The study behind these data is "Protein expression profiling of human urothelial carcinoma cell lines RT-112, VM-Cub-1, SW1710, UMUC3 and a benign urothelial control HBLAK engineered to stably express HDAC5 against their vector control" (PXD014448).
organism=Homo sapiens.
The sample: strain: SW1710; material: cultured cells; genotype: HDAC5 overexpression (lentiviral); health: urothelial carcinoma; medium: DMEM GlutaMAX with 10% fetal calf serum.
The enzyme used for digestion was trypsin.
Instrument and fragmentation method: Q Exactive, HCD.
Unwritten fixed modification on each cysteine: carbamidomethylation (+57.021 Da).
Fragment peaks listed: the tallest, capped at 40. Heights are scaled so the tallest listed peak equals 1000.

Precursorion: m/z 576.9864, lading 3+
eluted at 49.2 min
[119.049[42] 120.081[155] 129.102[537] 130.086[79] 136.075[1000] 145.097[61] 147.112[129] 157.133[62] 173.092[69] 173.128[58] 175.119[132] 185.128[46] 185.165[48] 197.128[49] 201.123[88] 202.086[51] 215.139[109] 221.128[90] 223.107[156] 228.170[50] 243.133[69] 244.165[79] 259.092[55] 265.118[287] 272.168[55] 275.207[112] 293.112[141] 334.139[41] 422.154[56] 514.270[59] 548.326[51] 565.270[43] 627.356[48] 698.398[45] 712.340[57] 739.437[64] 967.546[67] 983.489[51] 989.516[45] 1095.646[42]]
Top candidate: YEEIVKEVSTYIKK
Probability: 99%
Other possibilities: none found
Elemental formula: C80H129N17O25
Matched intensity: 64%
Bond coverage: 7 of 13
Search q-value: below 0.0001
Marked peaks: 147.112 y1 | 275.207 y2 | 739.437 y6 | 967.546 y8 | 1095.646 y9 | 548.326 y9++ | 293.112 b2 | 422.154 b3 | 129.102 y1-H2O | 130.086 y1-NH3 | 265.118 a2 | 215.139 internal EI-CO | 228.170 internal VK | 243.133 internal EI | 259.092 internal EE | 136.075 imm(Y)